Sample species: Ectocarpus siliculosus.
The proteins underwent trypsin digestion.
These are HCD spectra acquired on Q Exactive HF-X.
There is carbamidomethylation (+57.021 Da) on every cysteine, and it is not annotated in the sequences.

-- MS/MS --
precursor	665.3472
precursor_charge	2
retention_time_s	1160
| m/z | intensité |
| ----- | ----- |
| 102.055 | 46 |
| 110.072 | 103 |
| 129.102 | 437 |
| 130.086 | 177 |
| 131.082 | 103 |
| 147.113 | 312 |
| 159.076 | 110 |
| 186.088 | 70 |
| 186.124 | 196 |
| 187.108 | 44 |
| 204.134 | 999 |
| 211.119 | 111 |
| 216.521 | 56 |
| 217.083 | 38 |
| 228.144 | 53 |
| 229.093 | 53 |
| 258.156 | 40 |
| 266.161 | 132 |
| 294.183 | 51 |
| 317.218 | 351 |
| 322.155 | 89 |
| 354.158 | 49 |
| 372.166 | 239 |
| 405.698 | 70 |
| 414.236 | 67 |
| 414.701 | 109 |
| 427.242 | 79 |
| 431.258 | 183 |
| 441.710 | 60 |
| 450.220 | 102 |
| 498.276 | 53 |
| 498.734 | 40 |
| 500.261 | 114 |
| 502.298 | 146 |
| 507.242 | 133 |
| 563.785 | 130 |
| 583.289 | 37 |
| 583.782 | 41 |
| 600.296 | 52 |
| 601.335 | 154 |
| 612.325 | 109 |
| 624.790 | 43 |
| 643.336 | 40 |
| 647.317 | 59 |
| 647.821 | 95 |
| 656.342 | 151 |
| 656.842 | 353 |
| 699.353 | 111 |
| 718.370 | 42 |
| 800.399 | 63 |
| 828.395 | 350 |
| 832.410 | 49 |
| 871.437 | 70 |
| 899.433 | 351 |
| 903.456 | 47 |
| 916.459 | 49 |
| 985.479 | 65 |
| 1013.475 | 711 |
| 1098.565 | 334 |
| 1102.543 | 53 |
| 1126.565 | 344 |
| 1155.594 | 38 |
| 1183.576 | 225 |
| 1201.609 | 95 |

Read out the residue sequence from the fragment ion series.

Precursor neutral mass is 1328.680 Da (m/z 665.3472, charge state 2+).

y series, read from the C-terminus, beginning at water plus a proton (19.018):
y1 147.113: +128.095 = K
y2 204.134: +57.021 = G
y3 317.218: +113.084 = L/I
y4 431.258: +114.040 = N
y5 502.298: +71.040 = A
y7 718.370: +216.072 = possibly D + T, or E + S
y8 832.410: +114.040 = N
y9 903.456: +71.046 = A
y11 1102.543: +199.087 = possibly A + Q
Remainder from the last y ion to MH+: 227.14 = possibly A + R, or K + V, or L/I + N, or Q + V

In the b series, reading runs from the N-terminus and begins at a proton (1.007):
b2 228.144: +227.137 = possibly A + R, or L/I + N, or Q + V
b4 427.242: +199.098 = possibly A + Q
b5 498.276: +71.034 = A
b6 612.325: +114.049 = N
b7 699.353: +87.028 = S
b8 828.395: +129.042 = E
b9 899.433: +71.038 = A
b10 1013.475: +114.042 = N
b11 1126.565: +113.090 = L/I
b12 1183.576: +57.011 = G
Final b -> MH+ less water: 128.10 = K

That gives {227.137}{199.098}ANSEANLGK; these steps do not settle the rest. Leu and Ile weigh the same, so both are written L.

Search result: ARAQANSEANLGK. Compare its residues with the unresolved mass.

Gap 227.137 -> AR (227.138)
Gap 199.098 -> AQ (199.096)
The whole peptide comes to 1328.680 Da, against 1328.680 measured.

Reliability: 0.99
Peaks accounted for:
204.134,y_2
1013.475,b_10
129.102,y_1-H2O
656.842,p-NH3^2
899.433,b_9
317.218,y_3
828.395,b_8
1126.565,b_11
1098.565,a_11
147.113,y_1
1183.576,b_12
186.124,y_2-H2O
431.258,y_4
130.086,y_1-NH3
656.342,p-H2O^2
502.298,y_5
507.242,b_10^2
563.785,b_11^2
699.353,b_7
211.119,b_2-NH3
414.701,b_8^2
612.325,b_6
450.220,b_9^2
427.242,b_4
871.437,a_9
405.698,b_8-H2O^2
186.088,internal AN
414.236,y_4-NH3
985.479,a_10
800.399,a_8
441.710,b_9-NH3^2
1102.543,y_11
498.276,b_5
228.144,b_2
832.410,y_8
903.456,y_9
102.055,imm. E
187.108,y_2-NH3
718.370,y_7
583.782,b_12-NH3^2
498.734,b_10-NH3^2
217.083,internal SE
583.289,b_12-H2O^2